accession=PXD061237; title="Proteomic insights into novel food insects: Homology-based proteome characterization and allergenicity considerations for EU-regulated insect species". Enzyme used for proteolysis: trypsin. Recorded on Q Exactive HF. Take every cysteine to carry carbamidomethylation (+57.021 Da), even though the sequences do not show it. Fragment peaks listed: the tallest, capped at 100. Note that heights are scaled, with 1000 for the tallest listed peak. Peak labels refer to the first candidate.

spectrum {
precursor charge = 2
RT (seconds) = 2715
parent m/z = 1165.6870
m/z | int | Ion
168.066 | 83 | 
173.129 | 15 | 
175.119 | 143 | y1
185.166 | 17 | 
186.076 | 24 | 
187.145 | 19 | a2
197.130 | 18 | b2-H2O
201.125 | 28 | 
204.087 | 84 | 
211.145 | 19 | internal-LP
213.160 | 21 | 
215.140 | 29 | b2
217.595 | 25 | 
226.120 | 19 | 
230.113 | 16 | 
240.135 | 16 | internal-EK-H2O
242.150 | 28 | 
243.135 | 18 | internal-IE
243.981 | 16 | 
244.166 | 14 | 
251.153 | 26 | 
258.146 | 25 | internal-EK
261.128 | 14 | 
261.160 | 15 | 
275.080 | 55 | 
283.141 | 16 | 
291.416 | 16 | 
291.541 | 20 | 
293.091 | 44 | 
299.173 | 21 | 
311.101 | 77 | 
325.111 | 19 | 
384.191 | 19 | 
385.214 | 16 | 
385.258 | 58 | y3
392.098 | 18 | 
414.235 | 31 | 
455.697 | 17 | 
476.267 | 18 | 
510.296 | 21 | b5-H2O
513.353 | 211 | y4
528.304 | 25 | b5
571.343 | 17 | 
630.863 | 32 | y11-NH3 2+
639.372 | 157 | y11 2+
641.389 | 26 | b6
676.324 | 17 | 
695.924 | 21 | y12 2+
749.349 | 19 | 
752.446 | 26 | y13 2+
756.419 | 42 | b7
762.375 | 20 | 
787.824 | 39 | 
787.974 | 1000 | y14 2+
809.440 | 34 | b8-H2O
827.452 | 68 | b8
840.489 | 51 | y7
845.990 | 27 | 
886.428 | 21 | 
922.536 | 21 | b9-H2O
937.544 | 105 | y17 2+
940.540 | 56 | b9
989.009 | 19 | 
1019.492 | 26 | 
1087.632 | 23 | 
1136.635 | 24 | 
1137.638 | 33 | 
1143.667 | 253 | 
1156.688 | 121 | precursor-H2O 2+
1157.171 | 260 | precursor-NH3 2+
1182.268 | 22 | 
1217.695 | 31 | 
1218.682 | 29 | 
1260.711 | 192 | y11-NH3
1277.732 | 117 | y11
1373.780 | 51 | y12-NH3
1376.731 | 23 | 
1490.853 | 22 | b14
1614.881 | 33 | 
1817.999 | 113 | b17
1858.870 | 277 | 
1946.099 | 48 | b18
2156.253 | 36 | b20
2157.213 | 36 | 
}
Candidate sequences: {"TLIEALDAILPPSRPTEKPLR": "confident, 99%"}
PTMs: none; Monoisotopic mass: 2329.3369 Da; Precursor mass error: +9.7 ppm; Cleavages seen: 12 of 20; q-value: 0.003; Order not shown by the fragments: T1-L2, I3-E4, P11-R14, P15-E17, P19-L20